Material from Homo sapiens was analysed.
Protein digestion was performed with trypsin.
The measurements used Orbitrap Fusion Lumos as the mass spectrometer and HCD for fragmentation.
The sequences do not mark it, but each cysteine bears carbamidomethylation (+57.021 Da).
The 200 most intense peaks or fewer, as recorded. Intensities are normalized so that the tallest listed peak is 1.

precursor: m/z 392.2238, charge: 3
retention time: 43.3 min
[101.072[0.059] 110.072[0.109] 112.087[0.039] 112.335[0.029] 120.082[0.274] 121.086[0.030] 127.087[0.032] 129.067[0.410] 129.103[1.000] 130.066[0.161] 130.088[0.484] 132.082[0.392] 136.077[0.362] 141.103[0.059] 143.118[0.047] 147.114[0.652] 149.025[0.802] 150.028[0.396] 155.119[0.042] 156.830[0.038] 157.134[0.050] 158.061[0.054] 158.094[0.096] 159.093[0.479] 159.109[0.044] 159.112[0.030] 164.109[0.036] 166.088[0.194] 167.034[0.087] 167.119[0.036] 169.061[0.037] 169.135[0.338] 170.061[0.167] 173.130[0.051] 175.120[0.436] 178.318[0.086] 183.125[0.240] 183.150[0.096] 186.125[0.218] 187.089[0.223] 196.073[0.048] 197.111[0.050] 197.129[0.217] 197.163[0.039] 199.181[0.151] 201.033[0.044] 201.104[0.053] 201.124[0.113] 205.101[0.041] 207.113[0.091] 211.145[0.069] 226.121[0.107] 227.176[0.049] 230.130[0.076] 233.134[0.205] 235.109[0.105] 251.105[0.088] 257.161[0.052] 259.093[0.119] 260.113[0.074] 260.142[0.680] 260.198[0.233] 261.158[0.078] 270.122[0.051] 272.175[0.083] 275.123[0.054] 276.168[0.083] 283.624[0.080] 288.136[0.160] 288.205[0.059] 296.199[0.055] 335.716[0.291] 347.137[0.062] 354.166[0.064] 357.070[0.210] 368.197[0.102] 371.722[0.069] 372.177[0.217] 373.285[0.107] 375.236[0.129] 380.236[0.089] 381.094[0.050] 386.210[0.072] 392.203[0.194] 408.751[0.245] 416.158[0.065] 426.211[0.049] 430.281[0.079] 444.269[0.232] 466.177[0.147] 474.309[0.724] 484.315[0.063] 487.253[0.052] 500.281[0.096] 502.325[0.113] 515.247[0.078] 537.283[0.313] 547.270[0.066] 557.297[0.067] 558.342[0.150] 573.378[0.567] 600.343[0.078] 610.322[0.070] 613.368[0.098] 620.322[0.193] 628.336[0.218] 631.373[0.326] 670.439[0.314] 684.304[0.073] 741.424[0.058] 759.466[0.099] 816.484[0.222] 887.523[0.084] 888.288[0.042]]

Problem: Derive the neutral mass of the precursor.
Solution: 1173.650 Da, i.e. (m/z − 1.00728) × 3.

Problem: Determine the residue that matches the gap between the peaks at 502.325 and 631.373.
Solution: Peak-to-peak difference 129.048; matches glutamate (E), residue mass 129.043.

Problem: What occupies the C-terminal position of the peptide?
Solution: K (lysine).

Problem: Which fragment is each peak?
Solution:
- y1 +K, 147.114
- y2 +L, 260.198
- y3 +L, 373.285
- y4 +E, 502.325
- y5 +E, 631.373
- y6 +K, 759.466
- y6^2, 380.236
- y7 +G, 816.484
- y7^2, 408.751
- y8 +A, 887.523
- y8^2, 444.269
- b2 +TW, 288.136
- y1-H2O, 129.103
- y1-NH3, 130.088
- y4-H2O, 484.315
- y5-H2O, 613.368
- y6-NH3^2, 371.722
- b2-H2O, 270.122
- a2, 260.142
- precursor-H2O^3, 386.210
- int AGK, 257.161
- int EEL-H2O, 354.166
- int EEL, 372.177
- immonium W, 159.093

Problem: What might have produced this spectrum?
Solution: TWAGKEELLK [99%]

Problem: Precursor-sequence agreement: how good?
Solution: Computed m/z 392.2204, giving +8.7 ppm error.

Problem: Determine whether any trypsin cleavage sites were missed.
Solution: Total missed: 1 (after K5).

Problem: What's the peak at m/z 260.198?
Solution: At m/z 260.198: y2, corresponding to the last 2 residues (LK), charge 1+.